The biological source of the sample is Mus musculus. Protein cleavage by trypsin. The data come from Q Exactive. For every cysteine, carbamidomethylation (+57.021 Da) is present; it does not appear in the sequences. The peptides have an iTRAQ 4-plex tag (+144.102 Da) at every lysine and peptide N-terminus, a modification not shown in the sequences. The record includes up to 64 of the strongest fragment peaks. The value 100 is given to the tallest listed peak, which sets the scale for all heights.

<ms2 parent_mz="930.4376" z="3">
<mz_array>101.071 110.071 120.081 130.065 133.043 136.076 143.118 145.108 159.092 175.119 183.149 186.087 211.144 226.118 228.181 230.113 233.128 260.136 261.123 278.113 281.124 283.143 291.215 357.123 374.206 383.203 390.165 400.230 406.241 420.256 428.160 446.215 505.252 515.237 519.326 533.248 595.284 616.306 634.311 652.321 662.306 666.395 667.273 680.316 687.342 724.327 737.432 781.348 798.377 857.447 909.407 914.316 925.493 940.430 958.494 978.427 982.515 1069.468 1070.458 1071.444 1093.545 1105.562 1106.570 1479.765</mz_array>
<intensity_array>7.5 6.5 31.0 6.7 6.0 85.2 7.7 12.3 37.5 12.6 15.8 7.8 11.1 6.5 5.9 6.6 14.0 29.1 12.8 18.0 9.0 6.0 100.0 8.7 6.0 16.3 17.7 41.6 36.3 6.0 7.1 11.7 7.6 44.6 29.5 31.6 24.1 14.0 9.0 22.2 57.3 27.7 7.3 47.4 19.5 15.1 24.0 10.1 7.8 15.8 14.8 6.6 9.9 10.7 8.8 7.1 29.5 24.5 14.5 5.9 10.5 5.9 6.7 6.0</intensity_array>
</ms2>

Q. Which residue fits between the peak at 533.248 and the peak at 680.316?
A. The residue mass of phenylalanine (F) is 147.068, which matches the gap of 147.068.

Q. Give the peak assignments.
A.
y1 +K 291.215
y2 +D 406.241
y3 +L 519.326
y4 +F 666.395
y5 +A 737.432
y7 +GM 925.493
y8 +G 982.515
b1 +D 260.136
b2 +W 446.215
b3 +S 533.248
b4 +F 680.316
b6 +PY 940.430
b7 +E 1069.468
y9-NH3 1093.545
b3-H2O 515.237
b4-H2O 662.306
a3 505.252
a4 652.321
internal QG 186.087
internal PY-CO 233.128
internal PY 261.123
internal YN 278.113
internal PYE 390.165
internal PYEYN 667.273
immonium Q 101.071
immonium F 120.081
immonium Y 136.076
immonium W 159.092
whole tag 145.108

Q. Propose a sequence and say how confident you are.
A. DWSFPYEYNYGLQGGMAFLDK (fairly high, 90%)

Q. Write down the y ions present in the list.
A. y1, y2, y3, y4, y5, y7 and y8.